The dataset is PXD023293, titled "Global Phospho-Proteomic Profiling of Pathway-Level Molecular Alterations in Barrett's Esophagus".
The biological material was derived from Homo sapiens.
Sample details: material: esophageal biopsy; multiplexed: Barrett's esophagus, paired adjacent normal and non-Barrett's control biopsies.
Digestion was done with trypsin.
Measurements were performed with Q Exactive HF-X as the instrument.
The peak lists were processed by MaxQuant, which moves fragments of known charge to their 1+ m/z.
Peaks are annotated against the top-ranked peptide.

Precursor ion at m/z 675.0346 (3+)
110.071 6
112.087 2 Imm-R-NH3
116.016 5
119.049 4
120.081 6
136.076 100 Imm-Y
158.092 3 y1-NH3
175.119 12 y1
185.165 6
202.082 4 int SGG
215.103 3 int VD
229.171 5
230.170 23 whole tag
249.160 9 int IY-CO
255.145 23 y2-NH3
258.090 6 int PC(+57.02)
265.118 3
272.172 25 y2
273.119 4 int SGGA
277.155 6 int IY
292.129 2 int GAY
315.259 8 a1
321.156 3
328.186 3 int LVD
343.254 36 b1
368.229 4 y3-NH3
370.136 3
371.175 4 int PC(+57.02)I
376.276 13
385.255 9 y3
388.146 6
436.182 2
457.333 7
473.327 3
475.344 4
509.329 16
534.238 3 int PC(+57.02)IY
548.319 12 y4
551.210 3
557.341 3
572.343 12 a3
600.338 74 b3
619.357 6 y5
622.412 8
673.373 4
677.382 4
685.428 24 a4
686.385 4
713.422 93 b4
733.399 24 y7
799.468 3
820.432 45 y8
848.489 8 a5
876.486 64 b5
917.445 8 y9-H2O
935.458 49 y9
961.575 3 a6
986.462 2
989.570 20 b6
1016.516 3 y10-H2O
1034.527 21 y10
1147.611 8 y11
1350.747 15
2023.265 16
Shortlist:
- (+229.16)-LPC(+57.02)IYLVDSGGAYLPR - very strong
Precursor error: +0.4 ppm
Explained intensity: 83%
Cleavages seen: 13 of 15